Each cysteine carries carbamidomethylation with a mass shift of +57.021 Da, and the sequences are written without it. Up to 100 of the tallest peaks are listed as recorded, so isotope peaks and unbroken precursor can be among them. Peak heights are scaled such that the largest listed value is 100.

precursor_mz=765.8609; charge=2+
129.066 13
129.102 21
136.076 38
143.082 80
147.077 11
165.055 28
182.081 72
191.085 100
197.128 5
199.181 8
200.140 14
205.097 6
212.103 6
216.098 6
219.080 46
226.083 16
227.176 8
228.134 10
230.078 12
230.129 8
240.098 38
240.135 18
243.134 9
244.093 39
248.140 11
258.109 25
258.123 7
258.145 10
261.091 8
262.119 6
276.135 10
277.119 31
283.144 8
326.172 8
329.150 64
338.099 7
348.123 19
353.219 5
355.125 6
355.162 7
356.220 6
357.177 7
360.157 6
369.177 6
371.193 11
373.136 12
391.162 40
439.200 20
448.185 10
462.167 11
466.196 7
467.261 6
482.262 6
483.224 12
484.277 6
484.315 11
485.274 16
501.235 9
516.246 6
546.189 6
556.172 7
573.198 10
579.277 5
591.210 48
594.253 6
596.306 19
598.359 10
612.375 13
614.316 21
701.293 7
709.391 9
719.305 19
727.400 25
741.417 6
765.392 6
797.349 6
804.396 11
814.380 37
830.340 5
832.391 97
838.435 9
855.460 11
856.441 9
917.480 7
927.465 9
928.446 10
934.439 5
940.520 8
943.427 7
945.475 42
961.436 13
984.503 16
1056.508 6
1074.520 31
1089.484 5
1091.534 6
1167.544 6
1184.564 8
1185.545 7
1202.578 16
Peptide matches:
1. SMENEKLIEQFY - 99%
Modifications: none
Elemental formula: C68H103N15O23S
Share of listed intensity explained: 62%
Bond coverage: 10 of 11
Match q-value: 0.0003
Measured neutral mass: 1529.707 Da
Stretches of unproven order: S1-M2
Fragment assignments: 136.08 (immonium Y), 182.08 (y(1)), 191.09 (a(2)), 199.18 (internal LI-CO), 216.10 (internal EN-CO), 219.08 (b(2)), 226.08 (internal EN-H2O), 227.18 (internal LI), 240.10 (internal EQ-H2O), 240.14 (internal EK-H2O), 243.13 (internal IE), 244.09 (internal EN), 248.14 (internal QF-CO), 258.11 (internal EQ), 258.15 (internal EK), 261.09 (internal ME), 276.14 (internal QF), 329.15 (y(2)), 348.12 (b(3)), 355.13 (internal ENE-H2O), 356.22 (internal LIE), 360.16 (b(6) 2+), 371.19 (internal IEQ), 373.14 (internal ENE), 439.20 (y(3)-H2O), 462.17 (b(4)), 484.28 (internal LIEQ), 484.32 (internal EKLI), 485.27 (internal NEKL), 501.24 (internal ENEK), 573.20 (b(5)-H2O), 591.21 (b(5)), 701.29 (b(6)-H2O), 719.31 (b(6)), 804.40 (a(7)), 814.38 (b(7)-H2O), 832.39 (b(7)), 917.48 (a(8)), 927.47 (b(8)-H2O), 928.45 (b(8)-NH3), 940.52 (y(7)), 945.48 (b(8)), 1056.51 (b(9)-H2O), 1074.52 (b(9)), 1184.56 (b(10)-H2O), 1185.55 (b(10)-NH3), 1202.58 (b(10))

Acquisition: The sample originates from Caenorhabditis elegans. Peptides were produced with chymotrypsin as the protease.